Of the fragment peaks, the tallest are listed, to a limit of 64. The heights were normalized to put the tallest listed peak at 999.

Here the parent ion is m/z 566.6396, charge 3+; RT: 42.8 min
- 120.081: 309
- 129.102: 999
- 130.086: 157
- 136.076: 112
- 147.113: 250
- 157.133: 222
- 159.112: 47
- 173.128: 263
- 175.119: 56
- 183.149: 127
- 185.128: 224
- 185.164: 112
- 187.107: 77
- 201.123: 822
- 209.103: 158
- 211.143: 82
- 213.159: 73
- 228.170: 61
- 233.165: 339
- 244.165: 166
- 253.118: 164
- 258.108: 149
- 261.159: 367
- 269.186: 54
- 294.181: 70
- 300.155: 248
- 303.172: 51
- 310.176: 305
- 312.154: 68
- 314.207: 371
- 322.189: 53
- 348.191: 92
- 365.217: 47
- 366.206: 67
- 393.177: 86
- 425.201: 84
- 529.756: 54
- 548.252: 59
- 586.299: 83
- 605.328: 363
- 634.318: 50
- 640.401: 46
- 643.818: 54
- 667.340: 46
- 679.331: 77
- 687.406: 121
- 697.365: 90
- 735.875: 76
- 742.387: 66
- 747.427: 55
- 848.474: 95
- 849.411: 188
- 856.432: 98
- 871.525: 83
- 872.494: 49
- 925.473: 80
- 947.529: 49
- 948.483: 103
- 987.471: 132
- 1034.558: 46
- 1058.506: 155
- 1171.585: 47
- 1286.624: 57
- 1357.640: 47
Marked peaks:
ion	m/z
y1 +K	147.113
y2 +F	294.181
y3 +A	365.217
y5 +PE[Methyl]	605.328
y6 +H	742.387
y7 +N	856.432
y8 +M	987.471
y9 +A	1058.506
y9(2+)	529.756
y10 +L	1171.585
y10(2+)	586.299
y11 +D	1286.624
y11(2+)	643.818
y12(2+) +A	679.331
y13(2+) +L	735.875
b2 +KV	228.170
b6	640.401
y1-H2O	129.102
y1-NH3	130.086
y3-NH3	348.191
b2-NH3	211.143
internal LAD	300.155
internal PE[Methyl]A	312.154
imm F	120.081
Call: KVLADLAMNHPE[Methyl]AFK (probable)
Modified residues: methylation on E12; Mass error: -0.1 ppm; Intensity explained: 39%; Cleavages seen: 12 of 14; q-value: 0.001; Measured neutral mass: 1696.897 Da

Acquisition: The origin of the sample is Maribacter sp. MAR_2009_72. Experimental condition: strain: MAR_2009_72 (DSM 29384); material: cells; medium: HaHa_100V with 0.3 g/L casamino acids; treatment: galactose; dose: 2 g/L; time: harvest at OD600 0.25. Digest: trypsin. Precursors were fragmented using HCD; instrument: Q Exactive HF.